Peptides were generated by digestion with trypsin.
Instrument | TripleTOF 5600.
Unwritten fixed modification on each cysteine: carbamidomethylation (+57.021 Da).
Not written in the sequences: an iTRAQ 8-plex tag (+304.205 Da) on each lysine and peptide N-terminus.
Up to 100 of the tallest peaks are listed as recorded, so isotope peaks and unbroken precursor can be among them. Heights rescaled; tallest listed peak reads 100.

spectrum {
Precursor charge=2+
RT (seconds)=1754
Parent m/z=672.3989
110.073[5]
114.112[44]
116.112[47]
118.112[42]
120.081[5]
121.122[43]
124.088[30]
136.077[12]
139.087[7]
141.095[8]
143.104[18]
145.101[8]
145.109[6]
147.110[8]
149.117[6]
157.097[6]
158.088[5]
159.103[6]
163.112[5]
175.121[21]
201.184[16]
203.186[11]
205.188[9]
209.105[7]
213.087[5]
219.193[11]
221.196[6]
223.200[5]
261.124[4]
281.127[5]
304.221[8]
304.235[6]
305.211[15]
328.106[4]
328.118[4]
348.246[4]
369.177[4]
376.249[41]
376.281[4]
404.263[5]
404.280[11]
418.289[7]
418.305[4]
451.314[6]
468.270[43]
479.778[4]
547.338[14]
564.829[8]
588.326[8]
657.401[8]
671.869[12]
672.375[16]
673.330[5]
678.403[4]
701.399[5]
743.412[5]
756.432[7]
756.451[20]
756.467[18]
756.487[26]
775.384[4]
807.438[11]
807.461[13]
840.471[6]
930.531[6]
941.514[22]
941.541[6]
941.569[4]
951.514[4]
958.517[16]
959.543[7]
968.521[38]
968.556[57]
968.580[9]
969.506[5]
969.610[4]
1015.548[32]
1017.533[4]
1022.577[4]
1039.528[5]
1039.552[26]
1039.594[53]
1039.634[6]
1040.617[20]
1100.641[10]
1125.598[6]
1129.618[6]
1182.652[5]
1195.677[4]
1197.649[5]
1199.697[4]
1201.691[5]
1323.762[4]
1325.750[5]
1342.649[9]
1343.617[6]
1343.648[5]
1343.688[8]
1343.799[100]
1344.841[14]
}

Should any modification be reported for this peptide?
No modifications to list.

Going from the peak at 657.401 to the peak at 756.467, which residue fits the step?
gap=99.066; residue=valine (V); residue mass=99.068

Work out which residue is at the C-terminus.
R, arginine.

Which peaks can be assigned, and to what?
114.112,reporter
116.112,reporter
118.112,reporter
121.122,reporter
175.121,y1
305.211,cleaved tag
376.249,b1
588.326,b3
657.401,y6
756.467,y7
951.514,y9-NH3
968.556,y9
1039.552,b8-NH3
1343.799,prec

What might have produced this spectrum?
* APDVGQALLR: 98%

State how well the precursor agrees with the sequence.
The error is -3.2 ppm relative to the theoretical m/z of 672.4011.